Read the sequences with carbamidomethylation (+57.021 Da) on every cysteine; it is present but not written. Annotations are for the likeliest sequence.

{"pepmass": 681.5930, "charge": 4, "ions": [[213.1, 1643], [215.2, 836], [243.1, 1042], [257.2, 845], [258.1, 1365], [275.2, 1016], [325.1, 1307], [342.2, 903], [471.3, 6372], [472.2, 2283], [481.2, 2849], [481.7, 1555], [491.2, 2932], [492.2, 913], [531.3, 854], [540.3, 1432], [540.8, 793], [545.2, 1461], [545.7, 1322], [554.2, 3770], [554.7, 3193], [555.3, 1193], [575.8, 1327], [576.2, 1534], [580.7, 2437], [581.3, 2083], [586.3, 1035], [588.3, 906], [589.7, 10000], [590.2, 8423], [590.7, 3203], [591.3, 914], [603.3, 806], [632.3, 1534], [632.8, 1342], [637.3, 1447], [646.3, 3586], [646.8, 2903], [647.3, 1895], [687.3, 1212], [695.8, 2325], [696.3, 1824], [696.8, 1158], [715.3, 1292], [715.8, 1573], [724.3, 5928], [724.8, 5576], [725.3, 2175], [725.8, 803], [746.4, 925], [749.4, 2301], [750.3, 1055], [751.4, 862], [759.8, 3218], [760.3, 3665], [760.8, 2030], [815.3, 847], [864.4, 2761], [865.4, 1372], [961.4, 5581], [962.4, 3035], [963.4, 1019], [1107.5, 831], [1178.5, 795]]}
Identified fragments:
y(2)+ +QK: 275.2
y(4)+ +PV: 471.3
y(5)+ +D: 586.3
y(6)+ +Y: 749.4
y(7)+ +D: 864.4
y(8)+ +P: 961.4
y(8)++: 481.2
y(10)++ +LM: 603.3
b(2)+ +EL: 243.1
b(3)+ +V: 342.2
b(5)+ +AY: 576.2
b(10)+: 1107.5
b(10)++: 554.2
b(11)+ +A: 1178.5
b(11)++: 589.7
b(12)++ +L: 646.3
b(13)++ +V: 695.8
b(14)++ +G: 724.3
b(15)++ +A: 760.3
y(2)-H2O+: 257.2
y(2)-NH3+: 258.1
a(2)+: 215.2
y(4)+ isotope: 472.2
y(6)+ isotope: 750.3
y(7)+ isotope: 865.4
y(8)+ isotope: 962.4
Peptide: ELVAYHEAGHALVGALMPDYDPVQK
Est. probability: 99%
Chemical formula: C123H187N31O37S
Calculated monoisotopic mass: 2722.3425 Da
Precursor error: +0.1 ppm
Intensity explained: 49%
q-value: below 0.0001
Protein match: ATP-dependent zinc metalloprotease FtsH (ftsH, Q10Y67)
Protein's organism: Trichodesmium erythraeum
Neutral mass: 2722.343 Da

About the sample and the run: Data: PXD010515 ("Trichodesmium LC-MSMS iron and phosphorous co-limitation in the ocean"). The sample is from Trichodesmium erythraeum IMS101. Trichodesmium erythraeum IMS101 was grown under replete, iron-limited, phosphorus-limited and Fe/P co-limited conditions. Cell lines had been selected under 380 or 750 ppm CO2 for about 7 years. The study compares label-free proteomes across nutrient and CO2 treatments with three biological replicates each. The sample: strain: IMS101. Proteolysis: trypsin. Recorded on Orbitrap Fusion. Fragment tolerance: 0.5 m/z.